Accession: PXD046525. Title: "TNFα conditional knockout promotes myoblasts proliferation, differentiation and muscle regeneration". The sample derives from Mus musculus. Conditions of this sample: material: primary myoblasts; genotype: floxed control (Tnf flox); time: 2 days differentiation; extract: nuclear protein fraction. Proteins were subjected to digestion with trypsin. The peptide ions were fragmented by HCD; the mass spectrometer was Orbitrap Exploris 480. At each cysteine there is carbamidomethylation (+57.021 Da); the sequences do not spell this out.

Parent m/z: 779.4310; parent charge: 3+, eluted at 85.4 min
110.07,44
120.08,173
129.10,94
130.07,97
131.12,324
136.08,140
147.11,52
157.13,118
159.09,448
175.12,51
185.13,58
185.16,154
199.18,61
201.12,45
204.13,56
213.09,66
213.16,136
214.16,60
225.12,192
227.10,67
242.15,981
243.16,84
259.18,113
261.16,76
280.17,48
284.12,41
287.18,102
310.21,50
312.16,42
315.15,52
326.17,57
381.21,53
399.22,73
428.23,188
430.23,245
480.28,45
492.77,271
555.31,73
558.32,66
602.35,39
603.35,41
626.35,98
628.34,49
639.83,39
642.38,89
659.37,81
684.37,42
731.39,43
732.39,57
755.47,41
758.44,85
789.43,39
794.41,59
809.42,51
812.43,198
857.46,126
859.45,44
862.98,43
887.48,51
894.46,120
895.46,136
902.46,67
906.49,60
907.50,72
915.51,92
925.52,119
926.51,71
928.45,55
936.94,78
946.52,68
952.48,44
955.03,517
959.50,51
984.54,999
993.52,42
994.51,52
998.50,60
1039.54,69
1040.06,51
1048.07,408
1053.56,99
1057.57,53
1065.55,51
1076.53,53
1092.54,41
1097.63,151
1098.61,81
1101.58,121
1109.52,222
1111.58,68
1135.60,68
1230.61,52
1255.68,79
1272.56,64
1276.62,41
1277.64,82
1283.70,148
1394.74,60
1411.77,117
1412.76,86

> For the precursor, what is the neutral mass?
Evaluating 3 × (m/z − 1.00728) gives 2335.271 Da.

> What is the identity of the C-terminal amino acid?
That is lysine (K).

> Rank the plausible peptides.
LQWPSLTVQWLPEVTKPEGK
Conf.: confident

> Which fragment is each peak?
129.10 is y1-H2O; 147.11 is y1; 159.09 is immonium W; 201.12 is int. SL; 204.13 is y2; 214.16 is a2; 225.12 is b2-NH3; 227.10 is int. PE; 242.15 is b2; 284.12 is int. PEG; 315.15 is int. QW; 326.17 is int. PEV; 399.22 is int. PSLT; 428.23 is b3; 430.23 is y4; 492.77 is y9(2+); 555.31 is int. PEVTK; 558.32 is y5; 626.35 is int. PSLTVQ; 659.37 is y6; 758.44 is y7; 809.42 is b7-NH3; 862.98 is y15(2+); 887.48 is y8; 906.49 is y16(2+); 907.50 is b8-H2O; 925.52 is b8; 946.52 is y17-NH3(2+); 955.03 is y17(2+); 984.54 is y9; 1039.54 is y18-NH3(2+); 1048.07 is y18(2+); 1053.56 is b9; 1097.63 is y10; 1283.70 is y11; 1394.74 is y12-NH3; 1411.77 is y12

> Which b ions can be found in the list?
b2, b3, b8 and b9.

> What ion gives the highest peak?
m/z 984.54 = y9; the last 9 residues (PEVTKPEGK), charge 1+.

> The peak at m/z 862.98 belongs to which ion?
What appears at m/z 862.98 is y15(2+), namely the last 15 residues (LTVQWLPEVTKPEGK), charge 2+.